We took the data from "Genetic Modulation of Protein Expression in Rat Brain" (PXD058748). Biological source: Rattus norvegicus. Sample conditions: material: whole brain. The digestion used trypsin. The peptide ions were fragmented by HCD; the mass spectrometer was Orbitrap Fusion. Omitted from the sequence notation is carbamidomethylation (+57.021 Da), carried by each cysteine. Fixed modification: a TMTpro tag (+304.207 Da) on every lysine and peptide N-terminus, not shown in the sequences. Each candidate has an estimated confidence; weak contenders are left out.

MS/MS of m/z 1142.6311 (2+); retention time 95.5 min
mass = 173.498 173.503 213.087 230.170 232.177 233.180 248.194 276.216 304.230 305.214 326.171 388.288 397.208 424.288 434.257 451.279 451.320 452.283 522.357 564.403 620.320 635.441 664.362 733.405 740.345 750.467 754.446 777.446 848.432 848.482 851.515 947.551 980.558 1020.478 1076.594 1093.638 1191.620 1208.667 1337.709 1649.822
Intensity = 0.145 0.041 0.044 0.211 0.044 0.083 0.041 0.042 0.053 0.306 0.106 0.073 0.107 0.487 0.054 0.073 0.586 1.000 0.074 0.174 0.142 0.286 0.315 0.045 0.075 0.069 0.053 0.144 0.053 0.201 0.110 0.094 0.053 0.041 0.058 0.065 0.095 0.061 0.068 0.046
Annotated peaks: 451.320 y(1) +K | 564.403 y(2) +L | 635.441 y(3) +A | 750.467 y(4) +D | 851.515 y(5) +T | 980.558 y(6) +E | 1093.638 y(7) +L | 1208.667 y(8) +D | 1337.709 y(9) +E | 452.283 b(1) +F | 664.362 b(3) +PD | 777.446 b(4) +L | 848.482 b(5) +A | 947.551 b(6) +V | 1076.594 b(7) +E | 1191.620 b(8) +D | 1649.822 b(12) | 424.288 a(1) | 213.087 PD internal | 326.171 PDL internal | 397.208 PDLA internal | 305.214 intact tag
Candidate: FPDLAVEDLETDALK
Estimated confidence: 0.99
PTMs: only the fixed ones | Precursor error: -0.8 ppm | Cleavages seen: 13 of 14 | Protein match: protein-serine/threonine phosphatase (Ssh2, A0ABK0L091) | Taxon: Rattus norvegicus | Precursor neutral mass: 2283.248 Da | Residues whose order the peaks leave open: P2-D3